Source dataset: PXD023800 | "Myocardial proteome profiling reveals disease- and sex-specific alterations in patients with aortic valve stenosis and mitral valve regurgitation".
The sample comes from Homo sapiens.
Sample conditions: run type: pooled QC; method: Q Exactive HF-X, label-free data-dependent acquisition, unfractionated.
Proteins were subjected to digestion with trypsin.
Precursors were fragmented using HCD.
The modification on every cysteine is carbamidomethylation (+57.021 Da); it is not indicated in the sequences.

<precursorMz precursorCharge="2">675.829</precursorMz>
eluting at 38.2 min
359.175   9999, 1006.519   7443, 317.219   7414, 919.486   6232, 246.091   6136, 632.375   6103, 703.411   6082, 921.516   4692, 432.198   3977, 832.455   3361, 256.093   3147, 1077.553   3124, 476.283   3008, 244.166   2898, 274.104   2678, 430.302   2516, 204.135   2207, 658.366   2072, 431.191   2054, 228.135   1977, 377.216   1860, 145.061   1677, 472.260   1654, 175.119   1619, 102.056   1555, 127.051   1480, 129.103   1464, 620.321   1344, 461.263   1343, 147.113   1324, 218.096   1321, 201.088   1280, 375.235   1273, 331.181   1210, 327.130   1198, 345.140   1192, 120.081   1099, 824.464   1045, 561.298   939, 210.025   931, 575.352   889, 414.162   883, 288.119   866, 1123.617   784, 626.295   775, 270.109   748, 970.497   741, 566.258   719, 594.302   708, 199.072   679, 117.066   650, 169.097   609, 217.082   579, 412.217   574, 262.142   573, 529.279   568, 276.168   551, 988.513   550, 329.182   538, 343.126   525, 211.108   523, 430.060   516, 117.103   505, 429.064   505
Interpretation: GSEASSEAGVVTTR
Probability correct: 0.99
PTMs: none; Chemical formula: C53H91N17O24; Matched intensity: 46%; Backbone bonds with an ion: 12 of 13; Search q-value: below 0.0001; Species: Homo sapiens; Observed mass: 1349.643 Da
Annotated peaks: {"imm E": 102.06, "a2+": 117.07, "b2-H2O+": 127.05, "b2+": 145.06, "y1+": 175.12, "internal SE-H2O": 199.07, "internal EA": 201.09, "internal SE": 217.08, "b3-H2O+": 256.09, "internal SEA-H2O": 270.11, "b3+": 274.10, "y2+": 276.17, "internal SEA": 288.12, "b4-H2O+": 327.13, "b4+": 345.14, "y3+": 377.22, "b5-H2O+": 414.16, "y4+": 476.28, "y5+": 575.35, "y6+": 632.38, "y7+": 703.41, "y8+": 832.46, "y9+": 919.49, "y10-H2O+": 988.51, "y10+": 1006.52, "y11+": 1077.55}
Probable co-eluting peptide: VQTTPPPAVQGQK/2 at m/z 675.87, with y1+ 147.11, b2+ 228.14, b3+ 329.18, y8+ 824.46, y9+ 921.52, y11+ 1123.62